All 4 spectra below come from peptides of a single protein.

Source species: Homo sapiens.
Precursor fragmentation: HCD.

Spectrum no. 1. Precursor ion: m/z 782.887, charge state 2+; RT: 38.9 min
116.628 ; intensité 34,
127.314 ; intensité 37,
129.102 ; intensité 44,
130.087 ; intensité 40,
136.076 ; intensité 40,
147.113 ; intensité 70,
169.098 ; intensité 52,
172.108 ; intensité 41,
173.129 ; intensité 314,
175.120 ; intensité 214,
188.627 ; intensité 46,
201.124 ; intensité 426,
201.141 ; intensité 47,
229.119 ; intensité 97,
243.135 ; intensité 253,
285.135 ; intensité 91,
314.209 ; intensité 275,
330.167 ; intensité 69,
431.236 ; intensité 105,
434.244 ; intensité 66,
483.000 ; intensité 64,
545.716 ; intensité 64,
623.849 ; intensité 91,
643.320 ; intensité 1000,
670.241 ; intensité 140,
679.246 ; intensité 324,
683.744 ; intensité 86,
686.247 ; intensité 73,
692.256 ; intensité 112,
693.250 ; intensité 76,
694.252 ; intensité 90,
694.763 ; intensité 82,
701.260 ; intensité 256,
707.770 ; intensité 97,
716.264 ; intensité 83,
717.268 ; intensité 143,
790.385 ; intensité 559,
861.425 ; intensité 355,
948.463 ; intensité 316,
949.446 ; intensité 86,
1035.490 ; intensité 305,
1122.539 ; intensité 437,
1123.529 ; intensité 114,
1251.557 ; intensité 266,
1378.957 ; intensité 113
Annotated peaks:
* 175.120 = y1
* 431.236 = y4
* 643.320 = y6
* 790.385 = y7
* 861.425 = y8
* 948.463 = y9
* 1035.490 = y10
* 1122.539 = y11
* 1251.557 = y12
* 201.124 = b2
* 314.209 = b3
* 173.129 = a2
* 243.135 = int. LE
* 330.167 = int. LES
Ranked matches:
- SILESSSAFPDNAAR (almost certain)

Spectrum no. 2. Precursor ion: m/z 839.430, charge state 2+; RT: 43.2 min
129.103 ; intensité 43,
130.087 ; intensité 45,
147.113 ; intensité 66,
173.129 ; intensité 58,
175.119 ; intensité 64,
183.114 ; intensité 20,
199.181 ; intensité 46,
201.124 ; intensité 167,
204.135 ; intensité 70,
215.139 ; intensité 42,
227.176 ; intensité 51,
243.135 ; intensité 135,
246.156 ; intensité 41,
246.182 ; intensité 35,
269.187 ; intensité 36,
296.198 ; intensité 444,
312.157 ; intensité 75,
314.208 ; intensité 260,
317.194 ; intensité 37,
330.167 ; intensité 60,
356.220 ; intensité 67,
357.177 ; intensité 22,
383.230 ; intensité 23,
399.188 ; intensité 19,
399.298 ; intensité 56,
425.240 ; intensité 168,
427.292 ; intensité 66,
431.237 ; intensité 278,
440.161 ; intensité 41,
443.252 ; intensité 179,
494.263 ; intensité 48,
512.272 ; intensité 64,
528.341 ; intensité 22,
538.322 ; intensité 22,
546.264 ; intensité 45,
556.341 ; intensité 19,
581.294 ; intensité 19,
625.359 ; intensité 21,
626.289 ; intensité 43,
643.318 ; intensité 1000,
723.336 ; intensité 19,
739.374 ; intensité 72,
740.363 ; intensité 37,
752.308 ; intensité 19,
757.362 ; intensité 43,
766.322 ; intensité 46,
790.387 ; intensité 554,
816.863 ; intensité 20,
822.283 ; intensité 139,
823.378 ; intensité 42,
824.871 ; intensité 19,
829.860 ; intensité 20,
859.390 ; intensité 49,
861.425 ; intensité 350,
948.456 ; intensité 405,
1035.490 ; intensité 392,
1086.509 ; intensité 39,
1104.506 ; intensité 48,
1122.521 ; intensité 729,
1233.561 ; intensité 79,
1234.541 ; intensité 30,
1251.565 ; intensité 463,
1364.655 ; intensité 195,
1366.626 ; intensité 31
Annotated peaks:
* 175.119 = y1
* 246.156 = y2
* 317.194 = y3
* 431.237 = y4
* 546.264 = y5
* 643.318 = y6
* 790.387 = y7
* 861.425 = y8
* 948.456 = y9
* 1035.490 = y10
* 1122.521 = y11
* 1251.565 = y12
* 626.289 = y12 2+
* 1364.655 = y13
* 739.374 = y14 2+
* 201.124 = b2
* 314.208 = b3
* 427.292 = b4
* 556.341 = b5
* 1104.506 = y11-H2O
* 1233.561 = y12-H2O
* 1234.541 = y12-NH3
* 183.114 = b2-H2O
* 296.198 = b3-H2O
* 538.322 = b5-H2O
* 625.359 = b6-H2O
* 173.129 = a2
* 399.298 = a4
* 528.341 = a5
* 199.181 = int. IL-CO
* 215.139 = int. LE-CO
* 227.176 = int. IL
* 243.135 = int. LE
* 312.157 = int. LES-H2O
* 330.167 = int. LES
* 356.220 = int. ILE
* 443.252 = int. SILE
Ranked matches:
- ISILESSSAFPDNAAR (almost certain)

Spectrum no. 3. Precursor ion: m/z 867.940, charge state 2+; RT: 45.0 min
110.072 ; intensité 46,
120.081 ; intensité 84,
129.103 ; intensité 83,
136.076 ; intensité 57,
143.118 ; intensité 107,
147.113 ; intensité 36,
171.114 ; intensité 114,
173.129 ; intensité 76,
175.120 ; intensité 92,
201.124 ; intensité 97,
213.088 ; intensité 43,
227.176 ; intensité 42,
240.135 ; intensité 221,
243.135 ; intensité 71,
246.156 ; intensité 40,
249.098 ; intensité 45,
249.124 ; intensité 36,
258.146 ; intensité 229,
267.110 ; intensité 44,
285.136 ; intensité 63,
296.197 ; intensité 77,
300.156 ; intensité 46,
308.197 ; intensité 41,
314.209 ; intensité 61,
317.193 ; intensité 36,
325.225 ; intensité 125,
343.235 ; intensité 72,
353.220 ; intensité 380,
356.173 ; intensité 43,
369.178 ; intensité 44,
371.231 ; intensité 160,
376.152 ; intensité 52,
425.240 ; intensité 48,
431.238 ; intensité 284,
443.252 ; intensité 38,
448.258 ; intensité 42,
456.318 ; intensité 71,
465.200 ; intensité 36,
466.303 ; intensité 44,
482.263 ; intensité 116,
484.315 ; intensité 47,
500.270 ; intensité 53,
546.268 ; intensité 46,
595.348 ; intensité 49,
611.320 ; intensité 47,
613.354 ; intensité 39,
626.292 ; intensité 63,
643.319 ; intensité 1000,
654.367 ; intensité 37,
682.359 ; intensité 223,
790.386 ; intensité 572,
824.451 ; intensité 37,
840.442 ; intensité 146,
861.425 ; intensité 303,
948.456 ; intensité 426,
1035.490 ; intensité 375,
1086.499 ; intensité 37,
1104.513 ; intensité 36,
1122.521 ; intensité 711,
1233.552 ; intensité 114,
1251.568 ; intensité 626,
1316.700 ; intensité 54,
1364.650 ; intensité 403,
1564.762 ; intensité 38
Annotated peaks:
* 175.120 = y1
* 246.156 = y2
* 317.193 = y3
* 431.238 = y4
* 546.268 = y5
* 643.319 = y6
* 790.386 = y7
* 861.425 = y8
* 948.456 = y9
* 1035.490 = y10
* 1122.521 = y11
* 1251.568 = y12
* 626.292 = y12 2+
* 1364.650 = y13
* 1564.762 = y15
* 171.114 = b2
* 258.146 = b3
* 371.231 = b4
* 484.315 = b5
* 613.354 = b6
* 1104.513 = y11-H2O
* 1233.552 = y12-H2O
* 240.135 = b3-H2O
* 353.220 = b4-H2O
* 466.303 = b5-H2O
* 595.348 = b6-H2O
* 143.118 = a2
* 343.235 = a4
* 456.318 = a5
* 173.129 = int. IS-CO
* 201.124 = int. IS
* 213.088 = int. PD
* 227.176 = int. IL
* 243.135 = int. LE
* 296.197 = int. ISI-H2O
* 314.209 = int. ISI
* 443.252 = int. SILE
* 120.081 = imm. F
Ranked matches:
- GISILESSSAFPDNAAR (almost certain)

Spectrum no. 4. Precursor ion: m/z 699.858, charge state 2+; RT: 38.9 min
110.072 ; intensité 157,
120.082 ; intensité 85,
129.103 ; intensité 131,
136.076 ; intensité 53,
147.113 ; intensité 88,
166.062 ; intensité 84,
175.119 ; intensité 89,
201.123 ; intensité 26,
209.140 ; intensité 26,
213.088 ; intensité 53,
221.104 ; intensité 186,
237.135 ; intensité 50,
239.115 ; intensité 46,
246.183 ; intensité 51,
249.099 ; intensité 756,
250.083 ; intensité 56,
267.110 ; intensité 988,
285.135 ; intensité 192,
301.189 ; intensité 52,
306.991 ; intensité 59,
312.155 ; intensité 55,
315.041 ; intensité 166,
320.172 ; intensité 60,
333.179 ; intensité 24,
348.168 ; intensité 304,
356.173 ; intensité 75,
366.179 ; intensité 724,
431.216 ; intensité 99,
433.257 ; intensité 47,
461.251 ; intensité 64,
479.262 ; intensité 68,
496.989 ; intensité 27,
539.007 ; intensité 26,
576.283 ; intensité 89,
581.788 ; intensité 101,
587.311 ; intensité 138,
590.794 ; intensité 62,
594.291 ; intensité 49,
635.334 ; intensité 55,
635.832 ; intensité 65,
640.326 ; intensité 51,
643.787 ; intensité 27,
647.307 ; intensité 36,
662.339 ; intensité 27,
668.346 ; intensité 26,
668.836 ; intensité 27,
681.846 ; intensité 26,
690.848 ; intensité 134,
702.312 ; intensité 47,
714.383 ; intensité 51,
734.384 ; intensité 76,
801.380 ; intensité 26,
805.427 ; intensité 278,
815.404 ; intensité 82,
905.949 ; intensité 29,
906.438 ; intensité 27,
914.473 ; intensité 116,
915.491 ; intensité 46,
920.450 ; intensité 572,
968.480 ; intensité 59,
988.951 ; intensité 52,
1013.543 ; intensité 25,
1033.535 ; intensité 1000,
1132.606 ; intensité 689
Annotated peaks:
* 431.216 = y4
* 587.311 = y5
* 734.384 = y6
* 805.427 = y7
* 920.450 = y8
* 1033.535 = y9
* 1132.606 = y10
* 635.334 = y11 2+
* 267.110 = b2
* 366.179 = b3
* 479.262 = b4
* 594.291 = b5
* 590.794 = b10 2+
* 640.326 = b11 2+
* 201.123 = y2-H2O
* 249.099 = b2-H2O
* 348.168 = b3-H2O
* 461.251 = b4-H2O
* 576.283 = b5-H2O
* 581.788 = b10-H2O 2+
* 239.115 = a2
* 690.848 = precursor-H2O 2+
* 209.140 = int. HV-CO
* 213.088 = int. PD
* 237.135 = int. HV
* 312.155 = int. PDV
* 110.072 = imm. H
* 120.082 = imm. F
* 635.832 = y11 2+ 13C
Ranked matches:
- EHVIDAFRPDVT (almost certain)

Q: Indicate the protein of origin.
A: TNF receptor-associated factor 2 (TRAF2, Q12933).

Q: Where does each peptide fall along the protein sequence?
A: GISILESSSAFPDNAAR (81-97), ISILESSSAFPDNAAR (82-97), SILESSSAFPDNAAR (83-97), EHVIDAFRPDVT (441-452).

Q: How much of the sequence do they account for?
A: They account for 29 of the protein's 501 residues (6%).